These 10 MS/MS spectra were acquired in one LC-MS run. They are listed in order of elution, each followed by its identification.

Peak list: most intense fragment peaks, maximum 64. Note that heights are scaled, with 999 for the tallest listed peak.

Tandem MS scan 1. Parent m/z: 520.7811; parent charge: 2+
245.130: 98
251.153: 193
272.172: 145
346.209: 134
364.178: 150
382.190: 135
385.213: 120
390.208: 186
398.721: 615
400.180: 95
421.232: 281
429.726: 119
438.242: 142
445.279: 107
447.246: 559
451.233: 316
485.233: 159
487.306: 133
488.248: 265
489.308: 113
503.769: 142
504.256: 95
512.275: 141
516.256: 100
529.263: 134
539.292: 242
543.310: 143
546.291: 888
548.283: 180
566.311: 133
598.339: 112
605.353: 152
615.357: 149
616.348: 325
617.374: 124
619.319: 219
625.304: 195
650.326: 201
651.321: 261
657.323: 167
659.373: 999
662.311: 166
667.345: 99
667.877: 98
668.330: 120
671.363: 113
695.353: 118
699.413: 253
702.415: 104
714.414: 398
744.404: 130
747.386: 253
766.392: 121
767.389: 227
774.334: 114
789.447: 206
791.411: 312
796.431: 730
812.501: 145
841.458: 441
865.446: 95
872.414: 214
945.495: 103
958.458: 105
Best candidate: FPHLAEAQK (very high)
PTMs: none
Theoretical neutral mass: 1039.5451 Da
Observed mass: 1039.548 Da
Residues whose order the peaks leave open: Q8-K9
Assignments:
- b2, 245.130
- y3, 346.209
- b3-H2O, 364.178
- b3, 382.190
- y7-NH3 2+, 390.208
- y7 2+, 398.721
- y8-H2O 2+, 438.242
- y8 2+, 447.246
- int. HLAE, 451.233
- parent-NH3 2+, 512.275
- y5-NH3, 529.263
- y5, 546.291
- int. PHLAE, 548.283
- b5, 566.311
- int. PHLAEA, 619.319
- y6, 659.373
- b6, 695.353
- b7, 766.392
- y7, 796.431

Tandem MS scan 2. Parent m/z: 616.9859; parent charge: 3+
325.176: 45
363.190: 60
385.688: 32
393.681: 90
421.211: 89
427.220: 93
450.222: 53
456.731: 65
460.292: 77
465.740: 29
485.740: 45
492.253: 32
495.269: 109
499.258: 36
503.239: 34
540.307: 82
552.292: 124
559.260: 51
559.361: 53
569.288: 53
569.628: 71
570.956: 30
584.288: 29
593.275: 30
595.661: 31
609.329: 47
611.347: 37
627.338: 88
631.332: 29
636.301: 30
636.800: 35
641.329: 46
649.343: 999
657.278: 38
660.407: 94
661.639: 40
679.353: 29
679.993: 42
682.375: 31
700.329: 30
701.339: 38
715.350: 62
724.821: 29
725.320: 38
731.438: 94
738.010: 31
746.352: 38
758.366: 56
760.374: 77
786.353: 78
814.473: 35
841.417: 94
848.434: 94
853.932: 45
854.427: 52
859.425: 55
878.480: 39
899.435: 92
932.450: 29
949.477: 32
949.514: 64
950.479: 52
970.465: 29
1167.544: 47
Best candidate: AAPTEVLSMTAQPGPGHGK (high)
PTMs: none
Theoretical neutral mass: 1847.9200 Da
Observed mass: 1847.936 Da
Residues whose order the peaks leave open: P3-V6, S8-M9, A11-Q12, P15-K19
Assignments:
- y7 2+, 325.176
- int. PTEV, 427.220
- y5, 495.269
- int. PGPGHG, 503.239
- int. PTEVL, 540.307
- y6, 552.292
- b6, 569.288
- y12 2+, 584.288
- int. PTEVLS, 627.338
- y7, 649.343
- b7, 682.375
- y15-NH3 2+, 746.352
- y8-NH3, 760.374
- y9, 848.434
- y17 2+, 853.932
- y17 2+ 13C, 854.427
- y10-NH3, 932.450
- y10, 949.477
- y12, 1167.544

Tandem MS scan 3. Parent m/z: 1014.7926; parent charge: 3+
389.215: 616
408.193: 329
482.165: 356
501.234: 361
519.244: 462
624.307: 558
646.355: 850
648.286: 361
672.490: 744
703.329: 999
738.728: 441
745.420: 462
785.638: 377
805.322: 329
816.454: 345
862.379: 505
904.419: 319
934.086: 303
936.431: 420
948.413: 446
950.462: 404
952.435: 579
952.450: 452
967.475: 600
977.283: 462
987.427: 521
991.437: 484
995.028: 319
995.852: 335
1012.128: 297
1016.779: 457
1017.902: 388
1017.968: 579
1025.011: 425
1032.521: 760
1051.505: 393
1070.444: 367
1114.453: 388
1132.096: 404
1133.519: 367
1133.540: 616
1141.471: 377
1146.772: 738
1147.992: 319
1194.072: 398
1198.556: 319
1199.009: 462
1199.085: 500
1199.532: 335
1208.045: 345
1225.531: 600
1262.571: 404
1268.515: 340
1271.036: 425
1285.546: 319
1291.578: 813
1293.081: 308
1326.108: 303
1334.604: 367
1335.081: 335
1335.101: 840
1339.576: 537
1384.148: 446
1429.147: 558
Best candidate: STSVSGEMYTLEHNDGSQSDTAVGTVGAGGK (high)
PTMs: none
Theoretical neutral mass: 3041.3520 Da
Observed mass: 3041.356 Da
Residues whose order the peaks leave open: S1-S3, S5-G6, M8-E12, H13-S17, Q18-S19, D20-T21, G24-V26, G27-K31
Assignments:
- y5, 389.215
- b6-H2O, 501.234
- b6, 519.244
- y14 2+, 624.307
- y8, 646.355
- b7, 648.286
- y9, 745.420
- y10, 816.454
- y12, 1032.521
- b23 2+, 1199.009
- y25 2+, 1262.571
- b12, 1285.546
- y27 2+, 1334.604
- y27 2+ 13C, 1335.101
- y28 2+, 1384.148

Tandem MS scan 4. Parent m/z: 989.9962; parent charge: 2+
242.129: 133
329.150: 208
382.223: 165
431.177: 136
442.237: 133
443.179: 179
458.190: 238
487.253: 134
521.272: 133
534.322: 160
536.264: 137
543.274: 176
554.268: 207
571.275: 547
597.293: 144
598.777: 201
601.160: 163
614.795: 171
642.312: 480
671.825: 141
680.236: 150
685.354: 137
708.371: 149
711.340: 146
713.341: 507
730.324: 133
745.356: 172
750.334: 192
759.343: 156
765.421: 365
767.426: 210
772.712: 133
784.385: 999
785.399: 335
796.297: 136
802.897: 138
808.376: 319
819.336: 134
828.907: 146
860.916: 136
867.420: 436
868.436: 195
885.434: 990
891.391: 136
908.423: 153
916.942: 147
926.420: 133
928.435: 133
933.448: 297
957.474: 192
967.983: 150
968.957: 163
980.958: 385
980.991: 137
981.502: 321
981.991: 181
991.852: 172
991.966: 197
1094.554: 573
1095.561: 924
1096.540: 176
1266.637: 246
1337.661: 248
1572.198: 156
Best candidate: LPSSGEAAATPTMSMTVVTK (high)
PTMs: none
Theoretical neutral mass: 1977.9751 Da
Observed mass: 1977.978 Da
Residues whose order the peaks leave open: P2-G5, P11-M13, S14-K20
Assignments:
- b5, 442.237
- int. PSSGE, 458.190
- b6, 571.275
- b7, 642.312
- a8, 685.354
- b8, 713.341
- y7, 765.421
- b9, 784.385
- b10-H2O, 867.420
- b10, 885.434
- y19 2+, 933.448
- parent-H2O 2+, 980.991
- y10, 1094.554
- y12, 1266.637
- y13, 1337.661

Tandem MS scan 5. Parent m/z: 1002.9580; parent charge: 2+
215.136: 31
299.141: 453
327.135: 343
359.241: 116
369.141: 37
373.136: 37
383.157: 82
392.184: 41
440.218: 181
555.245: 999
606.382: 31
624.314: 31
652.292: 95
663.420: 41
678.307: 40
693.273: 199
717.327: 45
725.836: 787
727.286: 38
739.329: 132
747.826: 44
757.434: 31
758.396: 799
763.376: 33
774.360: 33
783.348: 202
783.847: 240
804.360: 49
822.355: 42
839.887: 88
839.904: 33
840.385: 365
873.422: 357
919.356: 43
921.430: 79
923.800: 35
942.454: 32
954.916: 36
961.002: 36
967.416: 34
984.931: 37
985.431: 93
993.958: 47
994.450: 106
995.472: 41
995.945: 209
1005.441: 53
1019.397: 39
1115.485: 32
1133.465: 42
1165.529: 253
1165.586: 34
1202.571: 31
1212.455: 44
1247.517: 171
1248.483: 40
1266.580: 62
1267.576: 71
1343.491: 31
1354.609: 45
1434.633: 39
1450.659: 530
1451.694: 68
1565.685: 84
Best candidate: YYIDPSTYEDPC[Propionamide]QAIR (very high)
PTMs: propionamide on C12
Theoretical neutral mass: 2003.8935 Da
Observed mass: 2003.901 Da
Residues whose order the peaks leave open: Y8-E9, P11-Q13, A14-R16
Assignments:
- a2, 299.141
- b2, 327.135
- y3, 359.241
- int. YID, 392.184
- b3, 440.218
- b4, 555.245
- b5, 652.292
- int. PSTYED, 693.273
- y12-NH3 2+, 717.327
- y12 2+, 725.836
- b6, 739.329
- y6, 758.396
- y13 2+, 783.348
- y13 2+ 13C, 783.847
- b7-H2O, 822.355
- y14 2+, 839.887
- b7, 840.385
- y7, 873.422
- y15 2+, 921.430
- b8-H2O, 985.431
- parent-H2O 2+, 993.958
- parent-NH3 2+, 994.450
- y9, 1165.529
- b10, 1247.517
- y10, 1266.580
- y10 13C, 1267.576
- y12, 1450.659
- y13, 1565.685

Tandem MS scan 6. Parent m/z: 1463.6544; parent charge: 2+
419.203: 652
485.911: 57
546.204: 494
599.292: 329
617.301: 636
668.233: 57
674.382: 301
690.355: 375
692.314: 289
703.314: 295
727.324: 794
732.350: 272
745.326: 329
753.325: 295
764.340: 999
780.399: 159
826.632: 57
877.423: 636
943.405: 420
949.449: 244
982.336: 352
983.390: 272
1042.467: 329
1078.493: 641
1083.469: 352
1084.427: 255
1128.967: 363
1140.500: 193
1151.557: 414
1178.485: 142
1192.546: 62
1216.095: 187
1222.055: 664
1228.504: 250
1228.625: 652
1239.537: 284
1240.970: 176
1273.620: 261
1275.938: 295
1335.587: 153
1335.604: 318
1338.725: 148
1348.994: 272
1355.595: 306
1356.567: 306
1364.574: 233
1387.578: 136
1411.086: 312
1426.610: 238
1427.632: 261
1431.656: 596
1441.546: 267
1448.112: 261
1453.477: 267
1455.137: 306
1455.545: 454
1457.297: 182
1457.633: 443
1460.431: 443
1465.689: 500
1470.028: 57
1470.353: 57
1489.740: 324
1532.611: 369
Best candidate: QEPLGSDSEGVNC[Propionamide]LAYDEAIM[Oxidation]AQQDR (high)
PTMs: propionamide on C13 and oxidation on M21
Theoretical neutral mass: 2925.2757 Da
Observed mass: 2925.294 Da
Residues whose order the peaks leave open: Q1-D7, S8-E9, G10-C13, L14-A15, D17-A19, A22-R26
Assignments:
- y5-H2O, 599.292
- y5, 617.301
- b7, 727.324
- y6, 764.340
- y7, 877.423
- b9, 943.405
- b10-NH3, 983.390
- y10, 1192.546
- y11, 1355.595
- b13, 1387.578
- parent-CH4SO 2+, 1431.656
- parent-NH3 2+, 1455.137

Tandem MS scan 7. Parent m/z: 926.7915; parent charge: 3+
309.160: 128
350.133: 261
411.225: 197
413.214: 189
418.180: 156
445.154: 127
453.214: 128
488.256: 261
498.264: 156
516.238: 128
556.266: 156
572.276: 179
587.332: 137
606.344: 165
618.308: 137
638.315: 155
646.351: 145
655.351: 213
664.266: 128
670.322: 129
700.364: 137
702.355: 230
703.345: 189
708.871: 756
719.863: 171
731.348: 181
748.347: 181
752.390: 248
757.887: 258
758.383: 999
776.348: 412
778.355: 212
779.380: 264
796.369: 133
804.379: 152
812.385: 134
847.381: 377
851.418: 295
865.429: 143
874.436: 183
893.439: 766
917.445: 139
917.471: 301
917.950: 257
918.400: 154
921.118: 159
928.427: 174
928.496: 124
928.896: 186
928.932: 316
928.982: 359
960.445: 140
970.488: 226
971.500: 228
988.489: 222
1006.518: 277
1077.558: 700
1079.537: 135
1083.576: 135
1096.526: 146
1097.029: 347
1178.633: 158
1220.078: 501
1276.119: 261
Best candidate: VQLM[Oxidation]VTDSELSNQFSIDTVGSHGAVK (high)
PTMs: oxidation on M4
Theoretical neutral mass: 2777.3542 Da
Observed mass: 2777.353 Da
Residues whose order the peaks leave open: V1-Q2, L3-M4, T6-D7, S8-S15, D17-V19, G20-K26
Assignments:
- b4, 488.256
- y7, 655.351
- parent-NH3 3+, 921.118
- y10, 970.488
- y10 13C, 971.500
- y19 2+, 988.489
- y11, 1083.576
- y21 2+, 1096.526
- y21 2+ 13C, 1097.029
- y24 2+, 1276.119

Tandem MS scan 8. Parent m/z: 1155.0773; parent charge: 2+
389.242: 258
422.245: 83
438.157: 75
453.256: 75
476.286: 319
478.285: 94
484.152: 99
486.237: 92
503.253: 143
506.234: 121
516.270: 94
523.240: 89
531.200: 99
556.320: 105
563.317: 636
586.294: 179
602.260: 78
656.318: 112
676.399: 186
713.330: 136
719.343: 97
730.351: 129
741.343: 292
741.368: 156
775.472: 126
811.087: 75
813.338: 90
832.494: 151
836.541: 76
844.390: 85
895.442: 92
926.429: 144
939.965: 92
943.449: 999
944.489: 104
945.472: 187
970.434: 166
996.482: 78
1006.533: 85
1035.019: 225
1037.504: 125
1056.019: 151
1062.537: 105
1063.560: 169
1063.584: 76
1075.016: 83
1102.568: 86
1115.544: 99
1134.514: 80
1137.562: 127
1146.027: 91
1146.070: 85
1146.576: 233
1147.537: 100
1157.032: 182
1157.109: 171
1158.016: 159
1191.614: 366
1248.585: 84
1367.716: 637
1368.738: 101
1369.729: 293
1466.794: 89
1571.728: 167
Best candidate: LSLQNC[Propionamide]C[Propionamide]LTGAGC[Propionamide]GVLSSTLR (high)
PTMs: propionamide on C6, propionamide on C7 and propionamide on C13
Theoretical neutral mass: 2308.1338 Da
Observed mass: 2308.140 Da
Residues whose order the peaks leave open: L1-C6, C7-T9, G10-A11, S18-R21
Assignments:
- y4, 476.286
- y5, 563.317
- y6, 676.399
- b6-NH3, 713.330
- b6, 730.351
- y7, 775.472
- y8, 832.494
- y9, 1006.533
- y10, 1063.560
- parent-H2O 2+, 1146.070
- parent-NH3 2+, 1146.576
- y12, 1191.614

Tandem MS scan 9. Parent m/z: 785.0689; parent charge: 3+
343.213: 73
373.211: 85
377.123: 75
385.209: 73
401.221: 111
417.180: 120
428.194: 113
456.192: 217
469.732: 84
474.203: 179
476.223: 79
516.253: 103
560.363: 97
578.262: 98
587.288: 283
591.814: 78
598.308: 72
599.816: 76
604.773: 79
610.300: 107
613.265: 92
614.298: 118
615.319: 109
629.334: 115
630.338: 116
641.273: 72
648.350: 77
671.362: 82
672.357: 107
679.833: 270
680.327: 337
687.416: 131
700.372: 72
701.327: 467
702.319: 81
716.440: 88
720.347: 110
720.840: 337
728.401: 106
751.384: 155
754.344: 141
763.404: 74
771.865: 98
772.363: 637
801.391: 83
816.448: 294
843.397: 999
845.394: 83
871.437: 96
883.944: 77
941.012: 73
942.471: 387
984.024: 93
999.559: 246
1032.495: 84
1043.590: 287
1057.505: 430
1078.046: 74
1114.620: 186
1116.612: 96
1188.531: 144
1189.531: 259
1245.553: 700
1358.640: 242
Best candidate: TPTC[Propionamide]LLLTPEGAFHSFGYTAR (high)
PTMs: propionamide on C4
Theoretical neutral mass: 2352.1573 Da
Observed mass: 2352.185 Da
Residues whose order the peaks leave open: T3-C4, L7-T8, P9-F13, S15-R21
Assignments:
- b4-H2O, 456.192
- y8 2+, 469.732
- b4, 474.203
- b5, 587.288
- b6, 700.372
- y13 2+, 720.347
- y20 3+, 751.384
- y7, 801.391
- y16 2+, 883.944
- y19 2+, 1078.046
Likely co-fragmented peptide: IVIGMDVAASEFYR/2 at m/z 785.91, with y4 614.298, b6 629.334, y5 701.327, b7 728.401, y6 772.363, y7 843.397, y8 942.471, y9 1057.505, y11 1245.553, y12 1358.640

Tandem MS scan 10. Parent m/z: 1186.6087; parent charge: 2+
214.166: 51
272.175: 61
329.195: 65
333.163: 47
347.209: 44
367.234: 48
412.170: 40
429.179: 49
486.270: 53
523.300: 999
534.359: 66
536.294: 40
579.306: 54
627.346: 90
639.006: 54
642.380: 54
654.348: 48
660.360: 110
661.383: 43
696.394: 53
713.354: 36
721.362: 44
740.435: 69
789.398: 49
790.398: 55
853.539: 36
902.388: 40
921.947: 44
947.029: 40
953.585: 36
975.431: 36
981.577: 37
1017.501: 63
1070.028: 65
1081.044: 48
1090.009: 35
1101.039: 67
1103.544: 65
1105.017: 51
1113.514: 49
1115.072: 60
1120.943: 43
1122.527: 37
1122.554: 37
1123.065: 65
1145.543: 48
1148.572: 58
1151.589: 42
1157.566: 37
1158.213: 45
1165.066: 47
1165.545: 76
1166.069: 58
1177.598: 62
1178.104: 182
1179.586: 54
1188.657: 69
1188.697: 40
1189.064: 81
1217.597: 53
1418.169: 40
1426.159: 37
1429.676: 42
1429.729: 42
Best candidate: LVDWIILQC[Propionamide]AEDIEHPPPGR (high)
PTMs: propionamide on C9
Theoretical neutral mass: 2371.1995 Da
Observed mass: 2371.203 Da
Residues whose order the peaks leave open: L1-I5, L7-Q8, A10-E11, D12-I13, P18-R20
Assignments:
- y3, 329.195
- y5, 523.300
- b5, 627.346
- y6, 660.360
- b6, 740.435
- y7, 789.398
- a8, 953.585
- b8, 981.577
- y9, 1017.501
- parent-H2O 2+, 1177.598
- parent-NH3 2+, 1178.104
- y11, 1217.597

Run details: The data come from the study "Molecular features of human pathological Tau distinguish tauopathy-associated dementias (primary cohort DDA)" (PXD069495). Sample source (organism): Homo sapiens. Digestion enzyme: trypsin. Acquisition was done on timsTOF Pro.